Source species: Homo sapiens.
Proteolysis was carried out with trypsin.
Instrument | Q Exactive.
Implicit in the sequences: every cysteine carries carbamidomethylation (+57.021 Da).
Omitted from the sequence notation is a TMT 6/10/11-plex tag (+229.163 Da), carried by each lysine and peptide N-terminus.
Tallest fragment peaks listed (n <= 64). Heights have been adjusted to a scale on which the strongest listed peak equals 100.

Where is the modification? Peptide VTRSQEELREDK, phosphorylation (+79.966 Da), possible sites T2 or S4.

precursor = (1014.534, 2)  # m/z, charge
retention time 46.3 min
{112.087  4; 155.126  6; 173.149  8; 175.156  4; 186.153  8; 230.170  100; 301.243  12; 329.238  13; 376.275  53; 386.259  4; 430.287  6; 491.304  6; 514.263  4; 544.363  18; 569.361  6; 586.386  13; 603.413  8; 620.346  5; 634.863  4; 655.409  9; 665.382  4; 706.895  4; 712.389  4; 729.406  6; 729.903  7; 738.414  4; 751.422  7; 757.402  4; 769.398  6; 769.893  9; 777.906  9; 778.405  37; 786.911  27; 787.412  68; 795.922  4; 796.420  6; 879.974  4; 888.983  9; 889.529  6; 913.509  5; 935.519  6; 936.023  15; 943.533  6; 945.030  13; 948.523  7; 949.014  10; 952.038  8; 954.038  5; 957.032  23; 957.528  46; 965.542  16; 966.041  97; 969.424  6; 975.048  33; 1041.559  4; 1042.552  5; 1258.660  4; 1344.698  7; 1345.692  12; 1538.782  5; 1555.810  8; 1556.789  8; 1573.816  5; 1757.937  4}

Ion(s) b2 at 430.287 and b3 at 586.386: match for S4, no match for T2. The modification is placed on S4, which gives VTRS[Phospho]QEELREDK.

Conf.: 99%
Peak identities:
376.275: y1 +K
491.304: y2 +D
620.346: y3 +E
889.529: y5 +LR
329.238: b1 +V
430.287: b2 +T
586.386: b3 +R
1344.698: y9-H3PO4
569.361: b3-NH3
655.409: b4-H3PO4
1041.559: b7-H3PO4
777.906: b11-H3PO4^2+
301.243: a1
965.542: precursor-H3PO4^2+
112.087: immonium R-NH3
230.170: cleaved tag